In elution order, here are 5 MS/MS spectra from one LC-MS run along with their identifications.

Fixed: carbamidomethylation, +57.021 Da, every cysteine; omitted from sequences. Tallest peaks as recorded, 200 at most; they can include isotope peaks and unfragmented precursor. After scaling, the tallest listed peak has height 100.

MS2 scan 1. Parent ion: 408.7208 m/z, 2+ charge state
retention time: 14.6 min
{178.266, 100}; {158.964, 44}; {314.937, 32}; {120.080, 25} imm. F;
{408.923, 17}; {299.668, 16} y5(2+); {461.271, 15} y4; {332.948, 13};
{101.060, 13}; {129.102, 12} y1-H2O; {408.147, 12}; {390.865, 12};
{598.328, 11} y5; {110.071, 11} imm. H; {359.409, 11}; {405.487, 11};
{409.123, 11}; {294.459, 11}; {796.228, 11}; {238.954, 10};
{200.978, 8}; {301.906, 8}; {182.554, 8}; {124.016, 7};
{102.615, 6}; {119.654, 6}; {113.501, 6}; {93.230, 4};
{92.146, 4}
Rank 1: FAHTNVK
Confidence: very likely, 90%
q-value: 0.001
Source protein: Protein disulfide-isomerase (PDIA3, A9X1C0)
Observed mass: 815.427 Da

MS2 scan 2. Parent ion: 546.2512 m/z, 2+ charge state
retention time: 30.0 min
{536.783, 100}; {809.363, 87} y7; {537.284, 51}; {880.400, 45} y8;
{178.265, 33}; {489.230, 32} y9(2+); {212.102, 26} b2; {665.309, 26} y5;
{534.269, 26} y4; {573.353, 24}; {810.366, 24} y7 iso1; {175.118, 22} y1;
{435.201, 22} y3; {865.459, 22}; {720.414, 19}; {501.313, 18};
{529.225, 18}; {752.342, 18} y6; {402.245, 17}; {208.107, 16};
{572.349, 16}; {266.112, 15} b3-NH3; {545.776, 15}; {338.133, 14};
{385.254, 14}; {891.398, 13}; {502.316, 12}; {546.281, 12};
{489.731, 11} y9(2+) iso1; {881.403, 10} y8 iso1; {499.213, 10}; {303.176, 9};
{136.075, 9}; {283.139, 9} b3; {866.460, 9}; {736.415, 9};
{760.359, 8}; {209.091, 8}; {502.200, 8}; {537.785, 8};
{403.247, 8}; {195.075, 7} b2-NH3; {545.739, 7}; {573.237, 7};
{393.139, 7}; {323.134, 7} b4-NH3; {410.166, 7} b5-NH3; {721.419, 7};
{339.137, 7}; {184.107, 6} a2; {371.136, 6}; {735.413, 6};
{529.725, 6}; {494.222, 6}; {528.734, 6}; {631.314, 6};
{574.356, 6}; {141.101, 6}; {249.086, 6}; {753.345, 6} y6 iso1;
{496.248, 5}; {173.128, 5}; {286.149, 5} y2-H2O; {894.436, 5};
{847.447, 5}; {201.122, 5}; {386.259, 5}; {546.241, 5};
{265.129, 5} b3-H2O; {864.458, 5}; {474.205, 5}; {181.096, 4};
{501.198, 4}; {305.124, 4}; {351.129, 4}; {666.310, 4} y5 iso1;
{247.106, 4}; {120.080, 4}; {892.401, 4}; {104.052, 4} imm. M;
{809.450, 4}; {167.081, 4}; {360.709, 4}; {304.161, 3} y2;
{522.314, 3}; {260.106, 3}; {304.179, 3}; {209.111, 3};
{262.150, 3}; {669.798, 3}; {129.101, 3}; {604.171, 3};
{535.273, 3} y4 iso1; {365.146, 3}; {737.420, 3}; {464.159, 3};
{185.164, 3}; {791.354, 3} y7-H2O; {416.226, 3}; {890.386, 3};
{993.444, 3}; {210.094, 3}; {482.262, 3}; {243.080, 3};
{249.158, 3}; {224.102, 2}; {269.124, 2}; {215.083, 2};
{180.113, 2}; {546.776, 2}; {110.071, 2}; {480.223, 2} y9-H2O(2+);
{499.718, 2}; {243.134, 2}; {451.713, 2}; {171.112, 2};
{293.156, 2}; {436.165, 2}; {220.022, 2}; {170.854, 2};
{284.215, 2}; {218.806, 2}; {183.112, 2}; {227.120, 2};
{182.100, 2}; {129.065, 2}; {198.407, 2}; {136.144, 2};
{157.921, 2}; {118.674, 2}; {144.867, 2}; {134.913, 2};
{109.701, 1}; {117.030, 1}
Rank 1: NPAGSMVMER
Confidence: near certain, 99%
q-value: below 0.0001
Source protein: Pyridoxal kinase (RRP1B, A0A8I5NL40)
Observed mass: 1090.488 Da
Apparently also in the isolation window: QPEYAVVQR/2 at m/z 545.29, with 303.176 [y2] | 402.245 [y3] | 501.313 [y4] | 572.349 [y5] | 735.413 [y6] | 864.458 [y7]

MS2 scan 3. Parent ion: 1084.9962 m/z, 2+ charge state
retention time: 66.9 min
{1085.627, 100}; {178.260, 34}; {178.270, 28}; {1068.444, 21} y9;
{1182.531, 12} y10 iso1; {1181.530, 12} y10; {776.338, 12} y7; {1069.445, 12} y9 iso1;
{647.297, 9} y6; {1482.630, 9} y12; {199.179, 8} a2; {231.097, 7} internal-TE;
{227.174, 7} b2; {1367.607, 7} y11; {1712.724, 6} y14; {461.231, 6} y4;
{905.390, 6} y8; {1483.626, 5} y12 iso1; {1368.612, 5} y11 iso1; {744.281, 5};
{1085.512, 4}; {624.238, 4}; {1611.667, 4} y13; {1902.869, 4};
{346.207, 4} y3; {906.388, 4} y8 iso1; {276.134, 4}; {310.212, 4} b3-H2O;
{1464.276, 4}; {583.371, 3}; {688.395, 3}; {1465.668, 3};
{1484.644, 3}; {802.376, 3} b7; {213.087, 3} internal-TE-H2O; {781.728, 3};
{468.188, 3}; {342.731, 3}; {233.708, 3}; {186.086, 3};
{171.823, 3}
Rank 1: LLTETEDWLYEEGEDQAK
Confidence: near certain, 99%
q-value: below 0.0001
Source protein: Heat shock protein 105 kDa (HSPH1, A0A096MWZ0)
Observed mass: 2167.978 Da

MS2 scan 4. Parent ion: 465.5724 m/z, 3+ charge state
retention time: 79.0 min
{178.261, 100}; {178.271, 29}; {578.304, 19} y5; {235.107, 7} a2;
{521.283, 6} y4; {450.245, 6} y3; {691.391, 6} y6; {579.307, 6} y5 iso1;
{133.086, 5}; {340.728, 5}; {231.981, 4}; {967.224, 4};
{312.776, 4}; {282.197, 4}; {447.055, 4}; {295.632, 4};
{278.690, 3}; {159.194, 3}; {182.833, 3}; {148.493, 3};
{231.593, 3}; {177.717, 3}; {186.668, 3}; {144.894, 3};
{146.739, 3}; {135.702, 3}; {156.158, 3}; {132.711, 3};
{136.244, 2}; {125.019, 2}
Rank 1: DFSPSGILGAFQR
Confidence: very likely, 90%
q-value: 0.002
Observed mass: 1393.695 Da

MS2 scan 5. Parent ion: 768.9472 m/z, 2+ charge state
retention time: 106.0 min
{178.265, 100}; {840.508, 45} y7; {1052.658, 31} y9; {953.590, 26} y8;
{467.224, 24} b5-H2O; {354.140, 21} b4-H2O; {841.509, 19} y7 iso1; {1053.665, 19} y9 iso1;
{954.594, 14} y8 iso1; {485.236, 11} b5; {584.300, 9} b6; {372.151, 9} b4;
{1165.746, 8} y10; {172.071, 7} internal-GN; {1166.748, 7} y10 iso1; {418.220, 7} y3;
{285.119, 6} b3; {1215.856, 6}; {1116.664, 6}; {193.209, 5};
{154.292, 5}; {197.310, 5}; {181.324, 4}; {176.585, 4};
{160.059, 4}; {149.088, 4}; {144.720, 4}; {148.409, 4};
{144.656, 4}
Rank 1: (+42.01)-AGNSLVLPIVLWGR
Confidence: very likely, 90%
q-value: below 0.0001
Source protein: WD repeat-containing protein 7 (WDR7, A0A096MRX1)
Observed mass: 1535.880 Da

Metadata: The sample: organism: Papio (baboon). Cleaved with trypsin. Mass spectrometer Orbitrap Fusion Lumos, fragmentation HCD.